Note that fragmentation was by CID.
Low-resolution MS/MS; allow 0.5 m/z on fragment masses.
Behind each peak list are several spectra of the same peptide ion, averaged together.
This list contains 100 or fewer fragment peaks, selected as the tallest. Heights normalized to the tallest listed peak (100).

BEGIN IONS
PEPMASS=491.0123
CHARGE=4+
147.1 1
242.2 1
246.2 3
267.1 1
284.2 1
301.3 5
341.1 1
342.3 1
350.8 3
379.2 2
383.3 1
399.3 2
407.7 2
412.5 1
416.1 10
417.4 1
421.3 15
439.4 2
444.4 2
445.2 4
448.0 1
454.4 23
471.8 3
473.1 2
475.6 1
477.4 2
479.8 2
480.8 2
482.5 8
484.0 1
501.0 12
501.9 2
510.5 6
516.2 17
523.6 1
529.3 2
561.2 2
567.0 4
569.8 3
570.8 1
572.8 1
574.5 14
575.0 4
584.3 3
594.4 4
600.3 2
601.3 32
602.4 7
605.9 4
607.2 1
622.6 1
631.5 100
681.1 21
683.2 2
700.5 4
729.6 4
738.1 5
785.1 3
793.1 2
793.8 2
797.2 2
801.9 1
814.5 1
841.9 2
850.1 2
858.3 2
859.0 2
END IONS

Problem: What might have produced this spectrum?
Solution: KPGMDRSDLFNVNAGIVK
Match confidence: 0.99

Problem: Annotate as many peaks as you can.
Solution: 246.2 -> y2, 416.1 -> y4, 601.3 -> y6, 301.3 -> y6^2+, 700.5 -> y7, 350.8 -> y7^2+, 407.7 -> y8^2+, 501.0 -> b9^2+, 574.5 -> b10^2+, 631.5 -> b11^2+, 421.3 -> b11^3+, 681.1 -> b12^2+, 454.4 -> b12^3+, 738.1 -> b13^2+, 516.2 -> b14^3+, 858.3 -> b16^2+, 584.3 -> y6-NH3, 602.4 -> y6 isotope

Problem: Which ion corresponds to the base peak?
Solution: m/z 631.5: b11^2+, the first 11 residues (KPGMDRSDLFN), charge 2+.

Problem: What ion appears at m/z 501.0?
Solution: mz=501.0; ion=b9^2+; description=the first 9 residues (KPGMDRSDL), charge 2+

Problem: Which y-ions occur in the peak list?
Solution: y2, y4, y6, y7 and y8.